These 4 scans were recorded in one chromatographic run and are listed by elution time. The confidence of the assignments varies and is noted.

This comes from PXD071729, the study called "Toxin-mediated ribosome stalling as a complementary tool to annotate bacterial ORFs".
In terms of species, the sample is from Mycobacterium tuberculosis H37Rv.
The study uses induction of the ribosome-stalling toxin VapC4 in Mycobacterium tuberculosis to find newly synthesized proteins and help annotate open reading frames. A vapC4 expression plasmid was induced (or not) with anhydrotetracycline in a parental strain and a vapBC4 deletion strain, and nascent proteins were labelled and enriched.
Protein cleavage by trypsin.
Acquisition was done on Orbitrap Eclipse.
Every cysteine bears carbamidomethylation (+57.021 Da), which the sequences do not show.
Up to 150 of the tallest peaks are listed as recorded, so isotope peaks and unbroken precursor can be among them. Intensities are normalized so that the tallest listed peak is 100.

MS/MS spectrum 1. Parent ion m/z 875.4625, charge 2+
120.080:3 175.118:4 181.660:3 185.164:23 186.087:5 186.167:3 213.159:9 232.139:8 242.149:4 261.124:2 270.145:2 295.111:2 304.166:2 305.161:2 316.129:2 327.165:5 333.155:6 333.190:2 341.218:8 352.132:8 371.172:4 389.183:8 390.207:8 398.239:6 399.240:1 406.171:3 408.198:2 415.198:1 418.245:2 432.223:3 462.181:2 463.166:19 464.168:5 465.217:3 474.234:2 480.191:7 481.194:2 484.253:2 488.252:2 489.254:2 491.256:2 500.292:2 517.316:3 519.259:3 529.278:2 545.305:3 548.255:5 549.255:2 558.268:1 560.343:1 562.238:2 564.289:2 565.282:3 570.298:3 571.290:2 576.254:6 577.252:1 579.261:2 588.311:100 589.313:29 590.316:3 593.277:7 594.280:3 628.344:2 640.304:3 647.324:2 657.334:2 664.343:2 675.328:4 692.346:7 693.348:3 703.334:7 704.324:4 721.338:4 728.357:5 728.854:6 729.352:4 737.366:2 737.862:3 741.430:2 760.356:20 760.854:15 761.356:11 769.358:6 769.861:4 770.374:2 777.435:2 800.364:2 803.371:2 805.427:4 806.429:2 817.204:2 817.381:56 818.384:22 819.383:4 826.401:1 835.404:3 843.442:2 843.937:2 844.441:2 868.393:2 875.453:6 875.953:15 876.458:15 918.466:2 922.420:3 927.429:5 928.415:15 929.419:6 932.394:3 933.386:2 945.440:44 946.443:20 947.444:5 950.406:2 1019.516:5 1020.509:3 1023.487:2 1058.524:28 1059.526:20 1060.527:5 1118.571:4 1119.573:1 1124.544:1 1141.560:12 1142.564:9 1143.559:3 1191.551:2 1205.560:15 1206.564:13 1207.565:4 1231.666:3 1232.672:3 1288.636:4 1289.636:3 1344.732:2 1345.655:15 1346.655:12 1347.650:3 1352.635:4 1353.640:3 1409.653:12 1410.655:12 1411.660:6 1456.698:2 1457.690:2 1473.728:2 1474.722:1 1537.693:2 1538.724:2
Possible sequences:
1. NYQLLVTAQTDAEKR (0.90)
Ion assignments: y1 (175.12), y8 (918.47), y9 (1019.52), y10 (1118.57), y11 (1231.67), y12 (1344.73), b3 (406.17), b4 (519.26), y10 iso1 (1119.57), y11 iso1 (1232.67)
Probably co-isolated: VIQGFM[Oxidation]IQGGDPTGTGR (2+, m/z 875.43): b2 (213.16), y2 (232.14), y3 (333.19), b3 (341.22), y4 (390.21), b4 (398.24), y5 (491.26), b5 (545.31), y6 (588.31), b6 (692.35), y7 (703.33), y8 (760.36), b7 (805.43), y9 (817.38), y10 (945.44), y11 (1058.52), y12 (1205.56), y13 (1352.64), y14 (1409.65)

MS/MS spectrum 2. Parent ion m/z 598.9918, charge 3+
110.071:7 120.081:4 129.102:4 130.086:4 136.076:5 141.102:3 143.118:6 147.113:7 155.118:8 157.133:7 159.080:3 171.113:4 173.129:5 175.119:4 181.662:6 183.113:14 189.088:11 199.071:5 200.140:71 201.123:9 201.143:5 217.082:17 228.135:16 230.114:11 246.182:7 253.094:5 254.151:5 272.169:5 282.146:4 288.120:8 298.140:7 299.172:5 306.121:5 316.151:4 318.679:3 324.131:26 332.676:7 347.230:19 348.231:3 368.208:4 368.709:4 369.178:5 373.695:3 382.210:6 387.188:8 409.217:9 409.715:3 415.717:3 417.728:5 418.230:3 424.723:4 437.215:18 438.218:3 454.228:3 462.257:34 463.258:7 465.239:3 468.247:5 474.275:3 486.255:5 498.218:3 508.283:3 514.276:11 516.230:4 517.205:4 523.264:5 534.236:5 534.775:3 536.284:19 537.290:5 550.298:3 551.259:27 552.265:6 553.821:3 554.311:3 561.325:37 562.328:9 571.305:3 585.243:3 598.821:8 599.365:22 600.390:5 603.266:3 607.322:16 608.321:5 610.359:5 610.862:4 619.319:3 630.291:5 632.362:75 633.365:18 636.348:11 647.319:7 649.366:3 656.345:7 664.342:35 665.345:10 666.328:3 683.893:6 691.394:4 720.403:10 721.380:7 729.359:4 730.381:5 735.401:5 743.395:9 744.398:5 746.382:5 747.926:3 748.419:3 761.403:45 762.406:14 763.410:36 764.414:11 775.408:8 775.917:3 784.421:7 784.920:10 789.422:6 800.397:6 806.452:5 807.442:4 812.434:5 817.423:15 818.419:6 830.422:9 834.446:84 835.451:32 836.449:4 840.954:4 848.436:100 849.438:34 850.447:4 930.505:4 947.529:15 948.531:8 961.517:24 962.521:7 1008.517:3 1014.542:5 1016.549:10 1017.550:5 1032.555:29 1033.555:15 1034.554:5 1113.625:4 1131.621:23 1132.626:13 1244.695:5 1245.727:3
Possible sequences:
1. NLADHIVALSEAVDTVK (0.99)
Ion assignments: y1 (147.11), y2 (246.18), y3 (347.23), y4 (462.26), y5 (561.33), y6 (632.36), y7 (761.40), y8 (848.44), y8²⁺ (424.72), y9 (961.52), y10 (1032.56), y11 (1131.62), y13²⁺ (691.39), y15²⁺ (784.42), y16²⁺ (840.95), b2 (228.14), b3 (299.17), b5 (551.26), b6 (664.34), b6²⁺ (332.68), b7 (763.41), b7²⁺ (382.21), b8 (834.45), b8²⁺ (417.73), b9 (947.53), b9²⁺ (474.28), y1-H2O (129.10), y1-NH3 (130.09), y7-H2O (743.40), y8-H2O (830.42), y8-H2O²⁺ (415.72), y10-H2O (1014.54), y11-H2O (1113.63), b3-NH3 (282.15), b5-NH3 (534.24), b6-NH3 (647.32), b7-NH3 (746.38), b7-NH3²⁺ (373.70), b8-NH3 (817.42), b8-NH3²⁺ (409.22), b9-NH3 (930.51), b10-H2O (1016.55), a2 (200.14), a5 (523.26), a6 (636.35), a8 (806.45), internal VA-CO (143.12), internal VA (171.11), internal LS-CO (173.13), internal LS-H2O (183.11), internal SE-CO (189.09), internal SE-H2O (199.07), internal LS (201.12), internal SE (217.08), internal DH (253.09), internal SEA (288.12), internal VDT-H2O (298.14), internal VDT (316.15), internal ADH (324.13), internal SEAV (387.19), internal LADH (437.22), immonium H (110.07), a2 iso1 (201.14), y3 iso1 (348.23), b8²⁺ iso1 (418.23), internal LADH iso1 (438.22), y4 iso1 (463.26), b5 iso1 (552.27), y5 iso1 (562.33), y6 iso1 (633.37), b6 iso1 (665.35), y7-H2O iso1 (744.40), y7 iso1 (762.41), b7 iso1 (764.41), y15²⁺ iso1 (784.92), b8-NH3 iso1 (818.42), b8 iso1 (835.45), b8 iso2 (836.45), y8 iso1 (849.44), y8 iso2 (850.45), b9 iso1 (948.53), y9 iso1 (962.52), b10-H2O iso1 (1017.55), y10 iso1 (1033.56), y10 iso2 (1034.55), y11 iso1 (1132.63)

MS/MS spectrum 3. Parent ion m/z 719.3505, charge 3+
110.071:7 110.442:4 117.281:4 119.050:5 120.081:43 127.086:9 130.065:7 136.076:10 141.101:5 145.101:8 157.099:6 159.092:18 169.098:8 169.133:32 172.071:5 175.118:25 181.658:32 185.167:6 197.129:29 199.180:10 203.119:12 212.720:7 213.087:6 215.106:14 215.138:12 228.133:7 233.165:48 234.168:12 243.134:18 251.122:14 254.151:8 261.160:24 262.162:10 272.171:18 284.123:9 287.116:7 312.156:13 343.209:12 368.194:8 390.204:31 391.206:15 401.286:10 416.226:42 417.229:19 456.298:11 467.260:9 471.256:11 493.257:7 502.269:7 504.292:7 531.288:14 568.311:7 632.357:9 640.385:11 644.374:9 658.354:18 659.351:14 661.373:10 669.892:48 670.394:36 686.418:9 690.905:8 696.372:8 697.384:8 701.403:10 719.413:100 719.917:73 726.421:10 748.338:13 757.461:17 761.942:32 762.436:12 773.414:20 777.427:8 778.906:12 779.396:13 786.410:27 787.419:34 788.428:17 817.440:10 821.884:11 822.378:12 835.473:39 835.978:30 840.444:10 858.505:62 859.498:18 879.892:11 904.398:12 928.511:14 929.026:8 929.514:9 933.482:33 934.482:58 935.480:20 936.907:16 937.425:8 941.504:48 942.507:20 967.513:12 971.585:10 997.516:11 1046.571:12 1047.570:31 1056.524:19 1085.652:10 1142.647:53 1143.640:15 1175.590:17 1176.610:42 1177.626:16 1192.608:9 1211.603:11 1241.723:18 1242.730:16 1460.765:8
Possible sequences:
1. WETVMAADPVDPAELADVAR (0.90)
Ion assignments: y1 (175.12), y5 (531.29), y6 (644.37), y7 (773.41), y9 (941.50), y9²⁺ (471.26), y10 (1056.52), immonium W (159.09), y9 iso1 (942.51)
Probably co-isolated: VPVGNITAAVDLLR (2+, m/z 719.43): b2 (197.13), y3 (401.29), b5 (467.26), y6 (686.42), y7 (757.46), y8 (858.51), y9 (971.59), y11 (1142.65), y12 (1241.72)

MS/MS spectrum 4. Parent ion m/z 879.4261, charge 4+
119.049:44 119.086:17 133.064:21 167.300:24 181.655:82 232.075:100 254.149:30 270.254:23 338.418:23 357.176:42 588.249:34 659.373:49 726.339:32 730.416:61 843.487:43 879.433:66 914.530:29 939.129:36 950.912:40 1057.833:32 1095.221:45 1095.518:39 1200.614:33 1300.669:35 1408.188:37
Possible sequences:
1. ACLDQIEATDETYHAFLHVAADEALAAAAAIDK (0.60)
2. other (0.40)
Ion assignments: y7 (659.37), y8 (730.42), y9 (843.49), y10 (914.53), y14 (1300.67), y31³⁺ (1095.22), b2 (232.08), b5 (588.25), internal LDQ (357.18)